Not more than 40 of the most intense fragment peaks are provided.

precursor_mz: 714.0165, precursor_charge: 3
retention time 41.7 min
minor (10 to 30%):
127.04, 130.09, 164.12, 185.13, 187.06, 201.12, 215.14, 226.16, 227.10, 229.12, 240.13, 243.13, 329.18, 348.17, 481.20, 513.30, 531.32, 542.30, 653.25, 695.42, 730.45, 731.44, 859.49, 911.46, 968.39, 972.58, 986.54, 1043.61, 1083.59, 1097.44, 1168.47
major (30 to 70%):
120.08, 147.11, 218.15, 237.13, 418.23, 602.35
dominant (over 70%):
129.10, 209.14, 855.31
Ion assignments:
y1	147.11
y2	218.15
y4	418.23
y5	531.32
y6	602.35
y7	730.45
y8	859.49
y9	972.58
y10	1043.61
b2	237.13
b4	481.20
b6	653.25
b8	855.31
b9	968.39
b10	1097.44
b11	1168.47
y1-18	129.10
y1-17	130.09
y2-17	201.12
y3-18	329.18
y5-18	513.30
b3-18	348.17
a2	209.14
int(AI)	185.13
int(LE-28)	215.14
int(VE)	229.12
int(LE)	243.13
Match: HVEDGDSDLEAIEKAIAEAK
Confidence in the match: 0.99
Modifications: none; Explained intensity: 78%; Backbone bonds with an ion: 14 of 19; Protein match: Transketolase (AA0117_g10741, A0A177DW17); Measured neutral mass: 2139.028 Da; Termini: one end was not made by the enzyme

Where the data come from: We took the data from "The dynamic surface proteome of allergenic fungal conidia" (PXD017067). Cleaved with trypsin. Note that the instrument was Q Exactive.